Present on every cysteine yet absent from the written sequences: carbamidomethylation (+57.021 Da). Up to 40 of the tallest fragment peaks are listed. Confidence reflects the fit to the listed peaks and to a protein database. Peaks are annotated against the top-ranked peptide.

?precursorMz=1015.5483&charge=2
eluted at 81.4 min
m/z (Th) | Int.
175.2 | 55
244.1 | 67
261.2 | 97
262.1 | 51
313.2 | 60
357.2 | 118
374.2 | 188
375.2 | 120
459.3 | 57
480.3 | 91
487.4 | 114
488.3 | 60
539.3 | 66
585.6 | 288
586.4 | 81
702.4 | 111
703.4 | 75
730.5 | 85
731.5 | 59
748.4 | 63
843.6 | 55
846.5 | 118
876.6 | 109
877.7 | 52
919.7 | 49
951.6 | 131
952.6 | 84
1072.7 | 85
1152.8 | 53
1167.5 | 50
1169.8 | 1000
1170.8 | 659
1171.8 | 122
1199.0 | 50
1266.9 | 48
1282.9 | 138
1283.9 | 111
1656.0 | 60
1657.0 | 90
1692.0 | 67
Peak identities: 175.2 y1, 480.3 y4, 876.6 y8, 1072.7 y10, 1169.8 y11, 585.6 y11 2+, 1282.9 y12, 1656.0 y15, 375.2 b3, 748.4 b6, 1152.8 y11-NH3, 244.1 b2-H2O, 357.2 b3-H2O, 730.5 b6-H2O, 843.6 b7-H2O, 919.7 b17-H2O 2+, 877.7 y8 isotope, 1170.8 y11 isotope, 1283.9 y12 isotope
Interpretation: CTIPYLLPPVPVAEPAHR
Confidence in the match: 99%
Precursor mass error: +0.1 ppm | Matched intensity: 65% | Bonds covered: 7 of 17 | Protein: Transmembrane protein (TGME49_312150, A0A125YW17) | Measured neutral mass: 2029.082 Da

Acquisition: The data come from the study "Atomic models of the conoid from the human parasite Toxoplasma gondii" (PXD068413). Sample origin: Toxoplasma gondii. Isolated conoid preparation run on 12% Bis-Tris SDS-PAGE, lanes cut into three sections and pooled, in-gel trypsin digestion; 2 h gradient on C18 CSH nanocolumn, Orbitrap Eclipse OT-IT-HCD. Proteins were subjected to digestion with trypsin. MS instrument: Orbitrap Eclipse. MS2 resolution: low (0.5 m/z tolerance).